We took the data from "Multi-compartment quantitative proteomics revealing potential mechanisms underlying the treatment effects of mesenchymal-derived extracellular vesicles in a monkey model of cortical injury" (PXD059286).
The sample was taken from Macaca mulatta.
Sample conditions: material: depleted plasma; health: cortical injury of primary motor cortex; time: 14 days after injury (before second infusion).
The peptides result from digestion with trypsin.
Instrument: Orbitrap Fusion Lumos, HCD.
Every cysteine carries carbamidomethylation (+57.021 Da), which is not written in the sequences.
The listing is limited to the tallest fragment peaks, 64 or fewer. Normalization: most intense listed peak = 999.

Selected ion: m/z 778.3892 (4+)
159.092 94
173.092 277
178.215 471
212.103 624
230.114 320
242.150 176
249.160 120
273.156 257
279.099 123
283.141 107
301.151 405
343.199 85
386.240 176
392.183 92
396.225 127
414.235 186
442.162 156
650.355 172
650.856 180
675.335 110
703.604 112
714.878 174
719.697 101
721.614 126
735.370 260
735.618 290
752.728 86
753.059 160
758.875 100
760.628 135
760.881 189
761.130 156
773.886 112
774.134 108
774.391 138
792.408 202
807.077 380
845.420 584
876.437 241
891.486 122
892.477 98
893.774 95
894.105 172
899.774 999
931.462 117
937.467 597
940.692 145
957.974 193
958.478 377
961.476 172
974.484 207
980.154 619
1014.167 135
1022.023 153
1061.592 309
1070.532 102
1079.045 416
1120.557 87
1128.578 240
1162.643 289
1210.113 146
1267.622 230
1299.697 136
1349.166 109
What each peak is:
891.49  y8
1061.59  y10
1162.64  y11
1299.70  y12
650.36  y12²⁺
714.88  y13²⁺
876.44  y15²⁺
957.97  y16²⁺
1022.02  y17²⁺
1079.05  y18²⁺
719.70  y18³⁺
1128.58  y19²⁺
752.73  y19³⁺
1210.11  y20²⁺
807.08  y20³⁺
1267.62  y21²⁺
845.42  y21³⁺
1349.17  y22²⁺
899.77  y22³⁺
937.47  y23³⁺
980.15  y25³⁺
735.37  y25⁴⁺
760.63  y26⁴⁺
173.09  b2
230.11  b3
301.15  b4
414.24  b5
1070.53  y18-NH3²⁺
212.10  b3-H2O
283.14  b4-H2O
396.23  b5-H2O
273.16  a4
386.24  a5
773.89  p-H2O⁴⁺
774.13  p-NH3⁴⁺
242.15  GAL internal
279.10  YD internal
343.20  TGAL internal
392.18  LYD internal
442.16  YDY internal
159.09  imm. W
650.86  y12²⁺ 13C
735.62  y25⁴⁺ 13C
753.06  y19³⁺ 13C
760.88  y26⁴⁺ 13C
761.13  y26⁴⁺ 13C2
774.39  p-NH3⁴⁺ 13C
958.48  y16²⁺ 13C
Top candidate: ATGALYDYVNKYHWEHTGLTLREASSK (confident, 99%)
PTMs: none; Molecular formula: C140H208N38O43; Precursor mass error: +0.6 ppm; Explained intensity: 83%; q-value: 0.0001